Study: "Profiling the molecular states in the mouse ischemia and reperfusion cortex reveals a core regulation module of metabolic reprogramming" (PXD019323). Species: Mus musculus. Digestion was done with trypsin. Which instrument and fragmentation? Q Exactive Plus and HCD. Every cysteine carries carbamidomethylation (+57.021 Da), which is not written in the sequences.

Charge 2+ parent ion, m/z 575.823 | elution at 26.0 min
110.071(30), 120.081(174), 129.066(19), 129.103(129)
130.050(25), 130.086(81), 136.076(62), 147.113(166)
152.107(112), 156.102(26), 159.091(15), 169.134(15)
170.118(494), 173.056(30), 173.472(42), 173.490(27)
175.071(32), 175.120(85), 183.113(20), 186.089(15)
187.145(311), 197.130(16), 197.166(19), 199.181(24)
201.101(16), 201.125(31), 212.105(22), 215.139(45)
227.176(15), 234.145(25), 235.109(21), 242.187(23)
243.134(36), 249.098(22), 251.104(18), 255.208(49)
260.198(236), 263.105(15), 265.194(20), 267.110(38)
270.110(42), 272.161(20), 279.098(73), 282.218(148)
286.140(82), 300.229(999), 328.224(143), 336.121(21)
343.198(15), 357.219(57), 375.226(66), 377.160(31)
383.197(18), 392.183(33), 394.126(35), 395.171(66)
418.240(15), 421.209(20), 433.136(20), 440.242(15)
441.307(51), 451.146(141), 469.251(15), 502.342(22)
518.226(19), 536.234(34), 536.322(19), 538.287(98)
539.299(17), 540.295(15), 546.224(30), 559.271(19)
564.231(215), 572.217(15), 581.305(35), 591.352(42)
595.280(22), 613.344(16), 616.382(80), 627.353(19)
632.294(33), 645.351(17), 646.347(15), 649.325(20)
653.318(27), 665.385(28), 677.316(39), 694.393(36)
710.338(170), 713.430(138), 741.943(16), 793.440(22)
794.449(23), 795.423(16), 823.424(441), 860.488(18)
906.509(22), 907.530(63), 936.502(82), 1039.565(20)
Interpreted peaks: 300.23 -> a2+; 823.42 -> y7+; 187.15 -> a1+; 260.20 -> y2+; 710.34 -> y6+; 147.11 -> y1+; 328.22 -> b2+; 451.15 -> int. GDYD; 129.10 -> y1-H2O+; 538.29 -> y4+; 936.50 -> y8+; 286.14 -> int. LGD; 130.09 -> y1-NH3+; 279.10 -> int. DY; 375.23 -> y3+; 136.08 -> Imm-Y; 357.22 -> y3-H2O+; 441.31 -> b3+; 394.13 -> int. DYD; 392.18 -> int. YDI; 173.06 -> int. GD; 653.32 -> y5+; 199.18 -> int. IL-CO; 242.19 -> y2-H2O+; 336.12 -> int. GDY; 251.10 -> int. DY-CO; 227.18 -> int. IL
Proposed sequence: K[hydroxyisobutyryl]ILGDYDIK (probable, 90%)
Formula: C53H87N11O17
Theoretical neutral mass: 1149.6281 Da
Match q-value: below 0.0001
Protein: Synapsin-2 (Syn2, Q64332)
Residues: 135-143
Neutral mass: 1149.631 Da
Order taken from the database: none